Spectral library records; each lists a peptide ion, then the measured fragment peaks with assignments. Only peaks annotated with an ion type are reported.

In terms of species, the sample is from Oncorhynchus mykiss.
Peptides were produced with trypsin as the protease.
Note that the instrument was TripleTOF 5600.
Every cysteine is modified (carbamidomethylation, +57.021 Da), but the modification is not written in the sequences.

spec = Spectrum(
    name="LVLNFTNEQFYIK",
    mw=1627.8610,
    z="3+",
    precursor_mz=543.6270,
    peaks={213.161: (89.6, "b2"), 260.196: (62.9, "y2"), 326.249: (36.1, "b3"), 423.264: (54.0, "y3"), 440.289: (35.7, "b4"), 570.326: (76.0, "y4"), 587.352: (45.5, "b5"), 681.363: (62.9, "y5-NH3"), 924.457: (72.3, "y7-NH3"), 941.489: (100.0, "y7"), 1025.492: (36.1, "y8-NH3"), 1041.564: (26.8, "b9-H2O"), 1042.524: (54.5, "y8"), 1059.558: (26.8, "b9")}
)
Conf.: 0.99

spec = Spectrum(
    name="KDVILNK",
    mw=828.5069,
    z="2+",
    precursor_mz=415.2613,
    peaks={244.131: (25.3, "b2"), 244.169: (11.2, "y4^2"), 261.155: (34.1, "y2"), 326.175: (24.3, "b3-NH3"), 328.184: (28.1, "int DVI"), 406.745: (56.7, "precursor-NH3^2"), 439.254: (18.1, "b4-NH3"), 487.323: (20.1, "y4"), 552.336: (11.2, "b5-NH3"), 586.392: (40.9, "y5"), 701.419: (100.0, "y6")}
)
Conf.: 0.85

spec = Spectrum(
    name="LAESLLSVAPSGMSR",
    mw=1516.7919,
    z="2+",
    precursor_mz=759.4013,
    peaks={288.121: (8.2, "int AES"), 296.199: (7.6, "int SLL-H2O"), 314.173: (4.6, "b3"), 314.209: (6.0, "int SLL"), 383.188: (7.0, "b4-H2O"), 401.203: (5.3, "b4"), 486.294: (5.3, "a5"), 496.274: (7.5, "b5-H2O"), 514.283: (6.0, "b5"), 617.277: (12.8, "y6-NH3"), 634.296: (50.4, "y6"), 688.320: (3.7, "y7-NH3"), 705.338: (39.6, "y7"), 804.404: (31.2, "y8"), 891.437: (100.0, "y9"), 1004.514: (60.9, "y10"), 1117.606: (13.0, "y11"), 1204.654: (8.4, "y12"), 1333.681: (6.0, "y13")}
)
Conf.: 0.99

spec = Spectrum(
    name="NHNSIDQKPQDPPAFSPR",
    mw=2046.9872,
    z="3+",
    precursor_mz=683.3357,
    peaks={235.082: (25.9, "b2-NH3"), 252.109: (19.4, "b2"), 341.147: (6.8, "b6^2"), 366.150: (6.8, "b3"), 386.216: (8.1, "y7^2"), 453.186: (6.8, "b4"), 469.233: (6.8, "b8^2"), 548.262: (6.1, "b5-H2O"), 577.313: (6.8, "y5"), 674.357: (33.0, "y6"), 754.381: (6.9, "y7-NH3"), 771.408: (100.0, "y7"), 792.326: (5.4, "b7-NH3"), 886.438: (5.9, "y8")}
)
Conf.: 0.99